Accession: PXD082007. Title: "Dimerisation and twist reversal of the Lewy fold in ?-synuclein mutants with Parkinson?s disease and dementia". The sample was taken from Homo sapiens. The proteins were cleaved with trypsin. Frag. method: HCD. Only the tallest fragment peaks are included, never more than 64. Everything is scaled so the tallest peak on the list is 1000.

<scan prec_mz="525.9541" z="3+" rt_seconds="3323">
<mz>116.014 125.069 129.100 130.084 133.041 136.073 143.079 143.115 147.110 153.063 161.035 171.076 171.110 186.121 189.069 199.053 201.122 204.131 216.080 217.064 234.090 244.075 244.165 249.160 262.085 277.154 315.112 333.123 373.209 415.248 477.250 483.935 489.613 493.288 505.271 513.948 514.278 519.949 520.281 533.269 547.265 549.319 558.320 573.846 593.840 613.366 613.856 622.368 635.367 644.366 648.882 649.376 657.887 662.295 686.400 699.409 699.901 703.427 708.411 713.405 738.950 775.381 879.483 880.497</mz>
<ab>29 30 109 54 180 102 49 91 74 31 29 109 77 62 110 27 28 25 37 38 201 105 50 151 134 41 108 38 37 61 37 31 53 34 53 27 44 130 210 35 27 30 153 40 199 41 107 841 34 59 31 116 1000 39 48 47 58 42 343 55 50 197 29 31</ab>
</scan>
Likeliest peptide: C(cam)TAPTRITC(cam)RLVK - probable
Modified residues: carbamidomethylation on C1 and carbamidomethylation on C9
Chemical formula: C65H118N22O19S2
Explained intensity: 60%
Bond coverage: 5 of 12
Protein match: Ankyrin-3 (ANK3, Q12955)
Residues: 1014-1026
Order taken from the database: T5-V12
What each peak is:
  147.110 y1+
  573.846 y9++
  622.368 y10++
  415.248 y10+++
  657.887 y11++
  708.411 y12++
  262.085 b2+
  333.123 b3+
  130.084 y1-NH3+
  613.366 y10-H2O++
  613.856 y10-NH3++
  648.882 y11-H2O++
  649.376 y11-NH3++
  699.409 y12-H2O++
  699.901 y12-NH3++
  244.075 b2-H2O+
  315.112 b3-H2O+
  133.041 a1+
  234.090 a2+
  519.949 precursor-H2O+++
  520.281 precursor-NH3+++